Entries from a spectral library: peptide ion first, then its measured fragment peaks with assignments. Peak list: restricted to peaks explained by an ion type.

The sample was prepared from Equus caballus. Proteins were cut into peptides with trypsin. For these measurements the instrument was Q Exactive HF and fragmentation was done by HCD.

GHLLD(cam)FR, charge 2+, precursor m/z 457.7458
110.072 92 imm H
120.081 244 imm F
158.092 76 y1-NH3
167.093 999 a2
175.119 270 y1
280.177 234 a3
286.139 39 int LD(cam)
305.160 53 y2-NH3
308.172 232 b3
322.188 80 y2
399.225 58 int LLD(cam)
403.246 63 b4-H2O
421.256 39 b4
477.209 76 y3-NH3
494.235 39 y3
593.300 57 b5
607.320 398 y4
720.404 490 y5
ID confidence: 0.90

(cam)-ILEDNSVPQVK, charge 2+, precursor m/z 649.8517
101.072 46 imm Q
129.102 341 y1-H2O
130.087 70 y1-NH3
143.118 999 a1
147.113 131 y1
200.140 58 int QV-CO
215.139 80 int LE-CO
226.119 221 int PQ
228.135 62 int QV
228.171 43 y2-H2O
243.135 83 int LE
246.181 45 y2
256.202 513 a2
284.197 112 b2
325.188 161 int VPQ
471.293 795 y4
657.394 38 y6
771.438 45 y7
886.462 87 y8
997.497 43 y9-H2O
1015.506 191 y9
1128.588 67 y10
ID confidence: 0.85

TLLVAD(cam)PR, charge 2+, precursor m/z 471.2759
158.092 74 y1-NH3
175.119 369 y1
187.144 999 a2
197.128 60 b2-H2O
215.139 476 b2
255.145 156 y2-NH3
272.172 111 y2
427.192 66 y3-NH3
444.221 61 y3
515.257 484 y4
614.326 574 y5
727.411 800 y6
ID confidence: 0.90